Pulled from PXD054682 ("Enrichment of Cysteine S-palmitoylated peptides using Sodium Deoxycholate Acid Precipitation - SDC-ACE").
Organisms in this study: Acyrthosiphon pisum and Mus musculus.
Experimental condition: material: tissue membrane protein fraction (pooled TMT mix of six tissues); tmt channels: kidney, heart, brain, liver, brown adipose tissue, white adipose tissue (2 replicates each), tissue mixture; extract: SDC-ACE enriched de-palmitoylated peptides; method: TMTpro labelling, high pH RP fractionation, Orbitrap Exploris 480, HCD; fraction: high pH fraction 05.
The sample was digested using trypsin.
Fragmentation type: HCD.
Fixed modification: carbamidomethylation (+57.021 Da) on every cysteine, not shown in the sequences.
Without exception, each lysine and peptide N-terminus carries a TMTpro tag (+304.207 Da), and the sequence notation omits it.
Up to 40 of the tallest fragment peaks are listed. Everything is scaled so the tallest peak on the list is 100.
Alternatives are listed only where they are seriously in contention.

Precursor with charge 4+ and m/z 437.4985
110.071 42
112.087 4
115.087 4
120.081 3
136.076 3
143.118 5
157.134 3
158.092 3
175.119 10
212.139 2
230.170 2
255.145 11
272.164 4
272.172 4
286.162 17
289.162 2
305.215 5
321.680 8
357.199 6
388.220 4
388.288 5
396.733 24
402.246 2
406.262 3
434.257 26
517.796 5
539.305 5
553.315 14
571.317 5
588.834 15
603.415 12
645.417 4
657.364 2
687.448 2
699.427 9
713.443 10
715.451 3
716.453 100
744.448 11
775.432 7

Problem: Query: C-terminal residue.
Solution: Arginine, symbol R.

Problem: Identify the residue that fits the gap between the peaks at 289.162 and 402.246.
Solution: Subtraction gives 113.084, which matches the residue mass of leucine or isoleucine (L/I) (113.084).

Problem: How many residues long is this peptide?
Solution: It contains 13 residues.

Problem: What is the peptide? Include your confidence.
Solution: EHAALEPRHLGGR
Estimated confidence: secure

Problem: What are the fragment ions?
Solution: immonium H 110.071; immonium R-17 112.087; y1-17 158.092; y1 175.119; b2(2+) 286.162; y3 289.162; intact tag 305.215; b3(2+) 321.680; b4(2+) 357.199; y7-17(2+) 388.220; y7(2+) 396.733; y4 402.246; a1 406.262; b1 434.257; y9(2+) 517.796; y5 539.305; y10(2+) 553.315; b2 571.317; y11(2+) 588.834; y12(2+) 657.364; y7-17 775.432

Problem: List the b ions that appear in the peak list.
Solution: b1, b2, b3 and b4.

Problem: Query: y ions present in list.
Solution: y1, y3, y4, y5, y7, y9, y10, y11 and y12.